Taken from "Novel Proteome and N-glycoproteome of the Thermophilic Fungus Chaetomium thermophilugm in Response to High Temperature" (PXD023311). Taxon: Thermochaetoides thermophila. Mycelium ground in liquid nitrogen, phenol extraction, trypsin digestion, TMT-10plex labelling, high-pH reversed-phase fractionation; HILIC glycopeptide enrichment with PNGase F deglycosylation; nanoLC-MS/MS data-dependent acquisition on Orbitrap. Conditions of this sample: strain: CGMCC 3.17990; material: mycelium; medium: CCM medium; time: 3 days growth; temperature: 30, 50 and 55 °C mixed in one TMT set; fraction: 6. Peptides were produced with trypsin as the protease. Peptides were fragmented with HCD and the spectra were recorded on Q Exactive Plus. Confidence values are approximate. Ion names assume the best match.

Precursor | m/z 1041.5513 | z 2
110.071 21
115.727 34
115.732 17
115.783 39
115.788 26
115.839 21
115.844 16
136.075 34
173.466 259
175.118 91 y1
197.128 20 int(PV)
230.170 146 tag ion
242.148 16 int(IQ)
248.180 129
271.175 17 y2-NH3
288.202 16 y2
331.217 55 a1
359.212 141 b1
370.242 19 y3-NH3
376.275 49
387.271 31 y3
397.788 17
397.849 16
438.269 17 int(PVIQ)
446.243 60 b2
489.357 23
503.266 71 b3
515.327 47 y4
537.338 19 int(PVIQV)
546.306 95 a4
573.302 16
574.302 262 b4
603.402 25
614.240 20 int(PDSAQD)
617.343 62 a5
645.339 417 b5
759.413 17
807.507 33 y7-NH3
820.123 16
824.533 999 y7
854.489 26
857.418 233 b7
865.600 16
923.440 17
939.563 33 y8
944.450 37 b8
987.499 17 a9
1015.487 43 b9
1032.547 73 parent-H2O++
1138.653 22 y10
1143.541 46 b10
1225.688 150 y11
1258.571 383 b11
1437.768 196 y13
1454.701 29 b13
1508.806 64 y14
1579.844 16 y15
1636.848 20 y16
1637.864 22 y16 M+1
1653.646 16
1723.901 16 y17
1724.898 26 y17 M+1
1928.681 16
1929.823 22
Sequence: [TMT6plex]-ESGAAPDSAQDPVIQVIR, confident, 99%
Modified residues: a TMT 6/10/11-plex tag on the N-terminus
Molecular formula: C86[13C]4H149N24[15N]O31
Theoretical neutral mass: 2081.0956 Da
Precursor mass error: -3.6 ppm
Backbone bonds with an ion: 15 of 17
Source protein: Uncharacterized protein (CTHT_0040070, G0S8R5)